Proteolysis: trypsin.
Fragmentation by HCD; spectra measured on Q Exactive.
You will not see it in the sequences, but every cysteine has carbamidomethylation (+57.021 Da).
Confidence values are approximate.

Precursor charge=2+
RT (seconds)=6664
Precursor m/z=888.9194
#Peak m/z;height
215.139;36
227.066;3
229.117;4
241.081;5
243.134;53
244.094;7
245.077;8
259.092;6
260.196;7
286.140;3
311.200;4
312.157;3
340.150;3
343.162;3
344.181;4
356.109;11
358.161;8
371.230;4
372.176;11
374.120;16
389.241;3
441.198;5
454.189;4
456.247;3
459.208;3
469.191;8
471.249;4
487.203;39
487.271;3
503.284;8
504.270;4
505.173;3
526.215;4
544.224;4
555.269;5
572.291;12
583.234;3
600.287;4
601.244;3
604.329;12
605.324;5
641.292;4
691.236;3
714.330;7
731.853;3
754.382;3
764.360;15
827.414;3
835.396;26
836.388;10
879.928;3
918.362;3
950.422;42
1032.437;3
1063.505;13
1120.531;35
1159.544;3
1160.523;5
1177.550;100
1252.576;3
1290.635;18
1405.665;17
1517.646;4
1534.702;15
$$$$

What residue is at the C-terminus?
That is lysine (K).

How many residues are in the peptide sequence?
Residues: 16.

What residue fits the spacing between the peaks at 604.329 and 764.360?
The interval measures 160.031 and matches cysteine (C) with carbamidomethylation, residue mass 160.031.

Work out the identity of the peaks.
a(2) 215.139, int. ED-H2O 227.066, int. DL 229.117, int. EE-H2O 241.081, b(2) 243.134, int. NE 244.094, int. ED 245.077, int. EE 259.092, y(2) 260.196, int. DLG 286.140, int. EDL-H2O 340.150, int. DLGG 343.162, a(3) 344.181, int. EED-H2O 356.109, int. EDL 358.161, y(3)-H2O 371.230, b(3) 372.176, int. EED 374.120, y(3) 389.241, a(4) 459.208, b(4)-H2O 469.191, b(4) 487.203, y(4) 503.284, int. CTNE 505.173, a(5) 572.291, b(5) 600.287, y(5) 604.329, b(7) 714.330, y(6) 764.360, b(8) 827.414, y(7) 835.396, y(8) 950.422, y(9) 1063.505, y(10) 1120.531, y(11)-H2O 1159.544, y(11)-NH3 1160.523, y(11) 1177.550, y(12) 1290.635, y(13) 1405.665, b(14) 1517.646, y(14) 1534.702

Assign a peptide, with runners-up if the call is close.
{"IEEDLGGLDACTNELK": "99%"}

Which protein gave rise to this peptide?
Superoxide dismutase [Fe] (sodB, O67470), residues 105 to 120.

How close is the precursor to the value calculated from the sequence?
Calculation gives m/z 888.9196, hence an error of -0.3 ppm.